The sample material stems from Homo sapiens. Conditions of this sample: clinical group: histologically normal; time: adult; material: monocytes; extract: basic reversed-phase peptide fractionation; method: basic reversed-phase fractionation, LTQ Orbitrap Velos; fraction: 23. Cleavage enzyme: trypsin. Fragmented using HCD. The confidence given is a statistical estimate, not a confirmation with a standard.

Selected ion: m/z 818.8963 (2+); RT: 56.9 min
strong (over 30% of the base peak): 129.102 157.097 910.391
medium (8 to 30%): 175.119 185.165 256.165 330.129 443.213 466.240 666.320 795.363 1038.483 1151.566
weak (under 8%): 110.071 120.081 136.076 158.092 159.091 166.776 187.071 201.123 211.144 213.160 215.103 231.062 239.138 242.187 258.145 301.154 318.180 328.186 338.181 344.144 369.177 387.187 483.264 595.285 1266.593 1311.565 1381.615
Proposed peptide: (carb)-IVDDLKDEAEQYR
ID confidence: very high
Modifications: carbamylation on the N-terminus; Theoretical neutral mass: 1635.7740 Da; Mass error: +2.5 ppm; Bond coverage: 12 of 12; From protein: Splicing factor 3B subunit 1 (SF3B1, O75533); Protein positions: 853-865; Organism: Homo sapiens; Neutral mass: 1635.778 Da
Interpreted peaks: y1 (175.119) | y2 (338.181) | y3 (466.240) | y4 (595.285) | y5 (666.320) | y6 (795.363) | y7 (910.391) | y8 (1038.483) | y9 (1151.566) | y10 (1266.593) | y11 (1381.615) | b1 (157.097) | b2 (256.165) | y1-17 (158.092) | a1 (129.102) | internal-VD (215.103) | internal-DD (231.062) | internal-LK (242.187) | internal-VDD (330.129) | internal-DDL (344.144) | internal-VDDL (443.213) | immonium Y (136.076)